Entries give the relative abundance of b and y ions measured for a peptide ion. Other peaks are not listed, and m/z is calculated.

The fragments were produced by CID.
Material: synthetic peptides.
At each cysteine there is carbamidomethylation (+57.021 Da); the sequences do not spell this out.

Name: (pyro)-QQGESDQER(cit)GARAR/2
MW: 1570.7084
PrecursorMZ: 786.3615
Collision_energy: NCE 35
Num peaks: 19
240.098 10 b2
246.156 30 y2
402.257 20 y3
408.725 20 y7²⁺
426.162 70 b4
473.294 869 y4
513.194 210 b5
521.707 20 b9²⁺
530.316 470 y5
573.784 330 y10²⁺
628.221 40 b6
666.816 30 y12²⁺
687.401 90 y6
756.279 999 b7
885.322 240 b8
944.502 10 y8
1042.407 10 b9
1326.567 20 b12
1397.604 40 b13

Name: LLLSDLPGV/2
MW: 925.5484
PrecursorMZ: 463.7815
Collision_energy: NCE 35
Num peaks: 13
175.108 23 y2
227.175 93 b2
272.160 999 y3
340.259 58 b3
385.245 325 y4
427.292 174 b4
500.271 105 y5
542.318 267 b5
587.304 46 y6
655.403 871 b6
700.388 93 y7
752.455 58 b7
809.477 105 b8

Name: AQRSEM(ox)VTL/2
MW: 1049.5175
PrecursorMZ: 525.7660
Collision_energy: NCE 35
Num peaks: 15
200.103 10 b2
233.150 160 y2
332.218 20 y3
356.204 30 b3
360.161 20 b6²⁺
409.695 90 b7²⁺
443.236 10 b4
460.219 999 b8²⁺
479.253 10 y4
572.279 20 b5
695.328 10 y6
719.314 70 b6
818.383 330 b7
851.429 20 y7
919.430 40 b8

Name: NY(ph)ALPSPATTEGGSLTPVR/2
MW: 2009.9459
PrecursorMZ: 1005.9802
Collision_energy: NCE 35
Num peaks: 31
358.080 90 b2
371.240 60 y3
429.117 220 b3
472.288 50 y4
542.201 240 b4
585.372 10 y5
639.254 10 b5
643.341 20 y13²⁺
672.404 10 y6
726.286 60 b6
729.425 20 y7
735.383 90 y15²⁺
786.447 80 y8
791.925 90 y16²⁺
827.444 20 y17²⁺
894.376 30 b8
915.489 40 y9
948.959 20 y18²⁺
1016.537 50 y10
1096.471 10 b10
1117.585 70 y11
1225.514 30 b11
1282.535 10 b12
1285.675 270 y13
1372.707 50 y14
1469.759 999 y15
1539.673 30 b15
1582.844 70 y16
1640.720 40 b16
1653.881 30 y17
1836.842 20 b18

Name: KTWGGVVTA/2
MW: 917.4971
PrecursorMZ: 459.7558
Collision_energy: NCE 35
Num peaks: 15
191.103 470 y2
230.150 50 b2
290.171 150 y3
364.708 40 b7²⁺
389.239 20 y4
415.232 779 b8²⁺
416.229 340 b3
446.261 20 y5
473.251 30 b4
503.282 50 y6
530.272 40 b5
629.341 320 b6
689.362 50 y7
728.409 999 b7
829.457 250 b8

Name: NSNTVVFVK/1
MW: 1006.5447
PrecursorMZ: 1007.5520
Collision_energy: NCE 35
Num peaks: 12
316.125 57 b3
393.250 769 y3
417.173 149 b4
492.318 999 y4
516.241 207 b5
591.386 241 y5
615.310 287 b6
692.434 276 y6
762.378 390 b7
806.477 172 y7
861.446 574 b8
893.509 115 y8

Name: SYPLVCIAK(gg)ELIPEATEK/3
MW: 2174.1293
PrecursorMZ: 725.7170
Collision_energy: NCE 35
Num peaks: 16
251.103 91 b2
337.671 45 y6²⁺
560.308 136 b5
636.346 136 y10²⁺
671.864 45 y11²⁺
674.336 999 y6
694.866 91 b11²⁺
751.408 136 b12²⁺
787.420 227 y7
808.422 91 y13²⁺
833.423 45 b7
857.956 136 y14²⁺
900.504 45 y8
904.460 45 b8
914.498 91 y15²⁺
963.024 999 y16²⁺

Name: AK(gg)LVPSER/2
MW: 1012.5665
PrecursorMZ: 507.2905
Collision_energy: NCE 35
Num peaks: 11
175.119 10 y1
314.182 190 b2
391.194 30 y3
427.266 230 b3
471.772 60 y7²⁺
488.246 999 y4
526.335 490 b4
587.315 390 y5
623.388 20 b5
700.399 719 y6
839.462 20 b7

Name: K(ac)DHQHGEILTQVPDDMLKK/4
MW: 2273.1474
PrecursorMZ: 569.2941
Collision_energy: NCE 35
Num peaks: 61
212.103 30 b3²⁺
230.110 20 b5³⁺
249.117 10 b6³⁺
260.170 20 y4²⁺
275.208 10 y2
276.132 10 b4²⁺
282.818 10 y7³⁺
286.140 60 b2
317.683 20 y5²⁺
344.662 40 b5²⁺
358.527 10 y9³⁺
367.521 10 b9³⁺
373.172 40 b6²⁺
388.292 30 y3
392.209 10 y10³⁺
401.204 30 b10³⁺
423.723 629 y7²⁺
429.904 20 y11³⁺
437.694 290 b7²⁺
443.890 30 b11³⁺
467.599 30 y12³⁺
473.257 40 y8²⁺
476.913 60 b12³⁺
494.236 170 b8²⁺
510.613 20 y13³⁺
519.332 20 y4
529.620 40 y14³⁺
537.287 100 y9²⁺
547.606 110 b14³⁺
550.778 180 b9²⁺
551.257 440 b4
585.948 20 b15³⁺
587.810 40 y10²⁺
601.302 200 b10²⁺
617.993 10 y16³⁺
629.628 30 b16³⁺
634.359 60 y5
644.352 70 y11²⁺
663.679 100 y17³⁺
665.331 999 b11²⁺
667.323 50 b17³⁺
688.316 50 b5
700.895 90 y12²⁺
702.021 60 y18³⁺
710.021 40 b18³⁺
714.865 500 b12²⁺
745.338 30 b6
749.386 60 y6
763.392 10 b13²⁺
765.416 40 y13²⁺
793.927 70 y14²⁺
820.905 20 b14²⁺
846.439 899 y7
862.456 10 y15²⁺
874.380 20 b7
878.418 30 b15²⁺
926.485 10 y16²⁺
945.507 50 y8
987.464 30 b8
1000.481 30 b17²⁺
1100.548 10 b9

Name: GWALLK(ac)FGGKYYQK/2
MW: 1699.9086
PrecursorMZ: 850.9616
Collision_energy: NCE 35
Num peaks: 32
244.108 30 b2
275.171 40 y2
315.145 150 b3
428.229 130 b4
429.747 20 b7²⁺
438.235 110 y3
541.313 130 b5
550.816 20 b10²⁺
580.809 70 y9²⁺
601.298 200 y4
632.348 30 b11²⁺
637.351 140 y10²⁺
693.893 340 y11²⁺
711.419 250 b6
713.880 30 b12²⁺
729.393 350 y5
777.909 50 b13²⁺
786.414 370 y6
822.451 50 y13²⁺
843.436 450 y7
858.487 80 b7
915.509 60 b8
972.530 110 b9
990.504 999 y8
1100.625 130 b10
1160.610 709 y9
1263.688 260 b11
1273.694 330 y10
1386.778 100 y11
1426.752 270 b12
1457.815 40 y12
1554.810 190 b13

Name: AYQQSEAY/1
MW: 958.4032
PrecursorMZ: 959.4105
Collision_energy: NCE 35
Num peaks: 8
363.166 40 b3
469.193 10 y4
491.225 90 b4
578.257 110 b5
597.251 80 y5
707.299 440 b6
725.310 120 y6
778.337 999 b7

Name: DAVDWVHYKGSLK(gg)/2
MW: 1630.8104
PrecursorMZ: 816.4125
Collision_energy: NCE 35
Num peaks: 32
261.156 170 y1
286.140 50 b3
374.240 140 y2
401.167 140 b4
405.229 10 y6²⁺
412.190 10 b7²⁺
461.272 60 y3
473.759 110 y7²⁺
493.722 10 b8²⁺
518.293 190 y4
523.293 40 y8²⁺
557.769 10 b9²⁺
586.280 20 b10²⁺
587.246 250 b5
616.333 300 y9²⁺
629.796 20 b11²⁺
646.388 290 y5
673.846 260 y10²⁺
686.314 270 b6
723.380 130 y11²⁺
758.899 939 y12²⁺
809.452 230 y6
823.373 100 b7
946.510 999 y7
986.437 270 b8
1045.579 400 y8
1114.532 170 b9
1171.553 60 b10
1231.658 110 y9
1258.585 80 b11
1346.685 100 y10
1371.669 270 b12